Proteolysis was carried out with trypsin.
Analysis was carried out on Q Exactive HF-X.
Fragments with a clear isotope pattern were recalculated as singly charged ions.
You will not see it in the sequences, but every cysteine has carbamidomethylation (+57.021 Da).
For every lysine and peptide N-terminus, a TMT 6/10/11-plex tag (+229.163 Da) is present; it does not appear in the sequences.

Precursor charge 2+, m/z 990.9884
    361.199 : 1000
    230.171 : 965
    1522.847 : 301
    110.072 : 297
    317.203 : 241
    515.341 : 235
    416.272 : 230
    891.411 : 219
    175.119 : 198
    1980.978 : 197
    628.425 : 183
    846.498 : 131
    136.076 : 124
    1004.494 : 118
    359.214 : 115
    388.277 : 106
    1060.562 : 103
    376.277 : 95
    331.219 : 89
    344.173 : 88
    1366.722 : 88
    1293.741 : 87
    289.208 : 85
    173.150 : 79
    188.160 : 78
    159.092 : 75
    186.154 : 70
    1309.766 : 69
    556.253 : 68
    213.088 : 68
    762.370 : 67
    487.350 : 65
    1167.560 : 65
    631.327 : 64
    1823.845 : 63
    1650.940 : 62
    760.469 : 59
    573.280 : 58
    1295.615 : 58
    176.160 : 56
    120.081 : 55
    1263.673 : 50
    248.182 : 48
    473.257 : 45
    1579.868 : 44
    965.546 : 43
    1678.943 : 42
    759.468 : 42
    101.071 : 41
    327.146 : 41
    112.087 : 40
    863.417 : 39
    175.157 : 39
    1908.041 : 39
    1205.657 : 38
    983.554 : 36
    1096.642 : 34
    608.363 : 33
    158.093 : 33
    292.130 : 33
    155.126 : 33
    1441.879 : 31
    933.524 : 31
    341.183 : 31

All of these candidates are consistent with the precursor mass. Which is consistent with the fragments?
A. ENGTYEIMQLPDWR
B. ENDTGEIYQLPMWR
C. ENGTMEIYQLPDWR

ENGTMEIYQLPDWR, candidate C. Matched b and y ions: 8 for A, 4 for B and 11 for C.

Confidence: 99%
What each peak is: 361.20 (y2); 230.17 (whole tag); 891.41 (b6); 175.12 (y1); 1980.98 (p); 136.08 (imm Y); 1004.49 (b7); 359.21 (b1); 331.22 (a1); 344.17 (y2-NH3); 159.09 (imm W); 556.25 (y4-NH3); 762.37 (b5); 1167.56 (b8); 631.33 (b4); 573.28 (y4); 1295.62 (b9); 473.26 (b2); 101.07 (imm Q); 112.09 (imm R-NH3); 863.42 (a6); 158.09 (y1-NH3)